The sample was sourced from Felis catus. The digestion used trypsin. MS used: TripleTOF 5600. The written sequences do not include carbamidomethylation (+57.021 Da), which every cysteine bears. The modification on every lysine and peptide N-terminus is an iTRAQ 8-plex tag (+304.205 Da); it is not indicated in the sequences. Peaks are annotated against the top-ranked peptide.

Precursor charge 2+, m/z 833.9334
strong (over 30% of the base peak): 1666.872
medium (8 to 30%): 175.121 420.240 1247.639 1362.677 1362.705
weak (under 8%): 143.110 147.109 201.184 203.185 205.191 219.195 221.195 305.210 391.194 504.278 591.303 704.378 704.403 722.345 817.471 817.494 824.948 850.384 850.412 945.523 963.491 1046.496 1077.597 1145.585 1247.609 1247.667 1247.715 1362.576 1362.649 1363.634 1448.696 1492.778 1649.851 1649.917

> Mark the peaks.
[(175.121, "y1"), (391.194, "y3"), (504.278, "y4"), (704.403, "y6"), (817.471, "y7"), (945.523, "y8"), (1247.639, "y11"), (420.240, "b1"), (591.303, "b3"), (722.345, "b4"), (850.412, "b5"), (963.491, "b6"), (1492.778, "b11"), (1145.585, "b8-H2O"), (824.948, "parent-H2O++"), (1666.872, "parent"), (305.210, "whole tag")]

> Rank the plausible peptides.
DGNMQLTVLTDR
Probability correct: 0.99
Could also be: none

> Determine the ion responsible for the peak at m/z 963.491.
Identity of m/z 963.491: b6 - the first 6 residues (DGNMQL), charge 1+.